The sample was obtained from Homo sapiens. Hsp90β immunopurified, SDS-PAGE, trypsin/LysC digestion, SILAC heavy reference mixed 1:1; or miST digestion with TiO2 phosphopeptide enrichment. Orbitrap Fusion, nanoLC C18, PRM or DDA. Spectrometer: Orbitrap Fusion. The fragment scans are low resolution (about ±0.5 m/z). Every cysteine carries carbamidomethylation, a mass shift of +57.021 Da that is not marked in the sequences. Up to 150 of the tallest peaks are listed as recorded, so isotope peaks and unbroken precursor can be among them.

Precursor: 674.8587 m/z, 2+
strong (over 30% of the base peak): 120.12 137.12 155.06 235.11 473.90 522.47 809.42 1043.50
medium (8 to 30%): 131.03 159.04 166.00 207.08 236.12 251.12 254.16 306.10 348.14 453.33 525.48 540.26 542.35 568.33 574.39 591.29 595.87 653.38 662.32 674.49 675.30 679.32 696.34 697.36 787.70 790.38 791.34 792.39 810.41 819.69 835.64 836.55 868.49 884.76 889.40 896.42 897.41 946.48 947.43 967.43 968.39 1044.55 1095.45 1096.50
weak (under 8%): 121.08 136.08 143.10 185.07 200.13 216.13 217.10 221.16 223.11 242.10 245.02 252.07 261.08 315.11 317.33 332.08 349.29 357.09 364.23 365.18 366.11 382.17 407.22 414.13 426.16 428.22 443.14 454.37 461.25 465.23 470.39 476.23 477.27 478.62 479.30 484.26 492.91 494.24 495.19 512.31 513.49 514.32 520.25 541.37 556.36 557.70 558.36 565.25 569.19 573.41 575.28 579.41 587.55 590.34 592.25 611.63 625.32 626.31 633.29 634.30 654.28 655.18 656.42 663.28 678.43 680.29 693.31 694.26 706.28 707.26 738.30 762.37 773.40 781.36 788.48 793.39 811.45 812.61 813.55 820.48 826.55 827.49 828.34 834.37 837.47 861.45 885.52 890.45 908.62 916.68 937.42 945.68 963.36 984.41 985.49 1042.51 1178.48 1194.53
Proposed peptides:
#1 SAFPHLQDAQVK[+8.0142] 99%
Molecular formula: C54[13C]6H93N15[15N]2O18 | Theoretical neutral mass: 1347.7026 Da | Explained intensity: 52% | Bond coverage: 10 of 11 | From protein: Exportin-1 (XPO1, O14980) | Location: 984-995 | Residues whose order the peaks leave open: S1-A2
Peak identities: 120.12: immonium F, 522.47: y9++, 473.90: y8++, 809.42: y7, 137.12: y1-H2O, 1043.50: y9, 155.06: y1, 1044.55: y9 M+1, 946.48: y8, 810.41: y7 M+1, 453.33: y4, 254.16: y2, 696.34: y6, 159.04: b2, 1095.45: b10, 679.32: y6-NH3, 131.03: a2, 947.43: y8 M+1, 540.26: b5, 1096.50: b10 M+1, 967.43: b9, 896.42: b8, 595.87: y10++, 697.36: y6 M+1, 568.33: y5, 306.10: b3, 653.38: b6, 897.41: b8 M+1, 382.17: y3, 678.43: y6-H2O, 781.36: b7, 454.37: y4 M+1, 680.29: y6-NH3 M+1, 365.18: y3-NH3, 512.31: a5, 364.23: y3-H2O, 569.19: y5 M+1, 654.28: b6 M+1, 1194.53: b11